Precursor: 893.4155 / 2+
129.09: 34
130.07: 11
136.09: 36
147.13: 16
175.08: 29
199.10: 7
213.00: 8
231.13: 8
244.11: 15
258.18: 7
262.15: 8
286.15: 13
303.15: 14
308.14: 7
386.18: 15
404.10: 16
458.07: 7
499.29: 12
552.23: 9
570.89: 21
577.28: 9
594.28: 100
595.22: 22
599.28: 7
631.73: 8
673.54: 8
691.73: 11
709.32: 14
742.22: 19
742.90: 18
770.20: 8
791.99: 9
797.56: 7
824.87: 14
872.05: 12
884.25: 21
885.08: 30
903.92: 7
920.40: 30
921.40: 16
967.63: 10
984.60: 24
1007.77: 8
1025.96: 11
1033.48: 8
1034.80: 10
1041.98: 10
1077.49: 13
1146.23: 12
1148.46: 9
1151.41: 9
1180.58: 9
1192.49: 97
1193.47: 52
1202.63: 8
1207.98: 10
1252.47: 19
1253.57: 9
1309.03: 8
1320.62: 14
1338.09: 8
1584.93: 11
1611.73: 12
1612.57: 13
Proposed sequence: [+42.0106]-METIERFQDAGYQR
ID confidence: near certain
Alternatives: -
Elemental formula: C76H116N22O26S
Precursor mass error: +0.7 ppm
Intensity explained: 54%
Backbone bonds with an ion: 6 of 13
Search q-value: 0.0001
Protein match: Centrosomal protein 85kDa S homeolog (cep85.S, A0A8J0Q356)
Protein positions: 1-14
Taxon: Xenopus laevis
Matched peaks: 136.09 [imm(Y)]; 175.08 [y1]; 286.15 [y2-NH3]; 303.15 [y2 or b2]; 386.18 [b3-H2O]; 404.10 [b3]; 499.29 [b4-H2O]; 570.89 [y9++]; 577.28 [y5-NH3]; 594.28 [y5]; 595.22 [y5 isotope]; 691.73 [y11++]; 709.32 [y6]; 742.22 [y12++ or b12++]; 884.25 [p-H2O++]; 1077.49 [b8]; 1192.49 [b9]; 1193.47 [b9 isotope]; 1252.47 [y10-NH3]; 1253.57 [y10-NH3 isotope]; 1320.62 [b11]; 1611.73 [b13]

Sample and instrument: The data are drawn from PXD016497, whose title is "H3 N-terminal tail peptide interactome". Organism of origin: Xenopus laevis. Conditions of this sample: material: egg extract; extract: biotinylated H3.3 N-terminal tail peptide pull-down, streptavidin beads. Cleaved with trypsin. The instrument was Orbitrap Fusion, and the fragmentation method was HCD. Expect fragment mass errors of up to 0.5 m/z.